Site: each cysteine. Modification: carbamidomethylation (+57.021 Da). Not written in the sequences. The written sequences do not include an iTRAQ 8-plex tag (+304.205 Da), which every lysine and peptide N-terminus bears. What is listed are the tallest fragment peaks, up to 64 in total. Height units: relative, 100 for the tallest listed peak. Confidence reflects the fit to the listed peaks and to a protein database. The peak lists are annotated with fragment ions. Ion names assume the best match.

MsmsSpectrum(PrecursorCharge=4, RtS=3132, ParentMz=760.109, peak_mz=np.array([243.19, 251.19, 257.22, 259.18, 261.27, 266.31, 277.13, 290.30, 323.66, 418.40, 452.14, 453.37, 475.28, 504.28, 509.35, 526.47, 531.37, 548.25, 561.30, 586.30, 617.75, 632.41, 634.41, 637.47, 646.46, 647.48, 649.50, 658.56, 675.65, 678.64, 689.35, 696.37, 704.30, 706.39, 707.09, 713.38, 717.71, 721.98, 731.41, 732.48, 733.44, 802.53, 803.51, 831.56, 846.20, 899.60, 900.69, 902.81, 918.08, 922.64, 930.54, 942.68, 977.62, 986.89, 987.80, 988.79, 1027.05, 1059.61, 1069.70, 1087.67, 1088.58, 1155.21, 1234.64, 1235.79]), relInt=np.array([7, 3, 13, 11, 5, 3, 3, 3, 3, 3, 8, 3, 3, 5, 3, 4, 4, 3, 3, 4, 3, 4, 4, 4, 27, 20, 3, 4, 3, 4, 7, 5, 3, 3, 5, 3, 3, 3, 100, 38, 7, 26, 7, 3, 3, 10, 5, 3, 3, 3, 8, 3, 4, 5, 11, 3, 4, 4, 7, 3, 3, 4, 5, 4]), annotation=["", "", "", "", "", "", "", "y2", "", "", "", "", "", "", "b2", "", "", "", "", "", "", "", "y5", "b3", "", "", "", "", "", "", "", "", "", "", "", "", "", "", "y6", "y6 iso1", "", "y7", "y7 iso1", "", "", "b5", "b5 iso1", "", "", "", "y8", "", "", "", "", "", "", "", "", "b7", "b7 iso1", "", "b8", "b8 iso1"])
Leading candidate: FGQDFSTFLEAGVEM[Oxidation]AGQAPSQEDR (prob. 99%)
PTMs: oxidation on M15
Formula: C124[13C]7H197N34[15N]O46S
Calculated monoisotopic mass: 3036.4078 Da
Intensity explained: 47%
Cleavages seen: 10 of 24
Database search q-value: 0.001
Measured neutral mass: 3036.407 Da

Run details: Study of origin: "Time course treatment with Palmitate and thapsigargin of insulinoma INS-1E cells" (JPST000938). The sample originates from Rattus rattus. The sample: material: INS-1E insulinoma cells; strain: INS-1E. Proteins were digested with trypsin. Instrument used: LTQ Orbitrap Velos. Fragmentation used: CID. Fragment masses are of low resolution, good to about 0.5 m/z.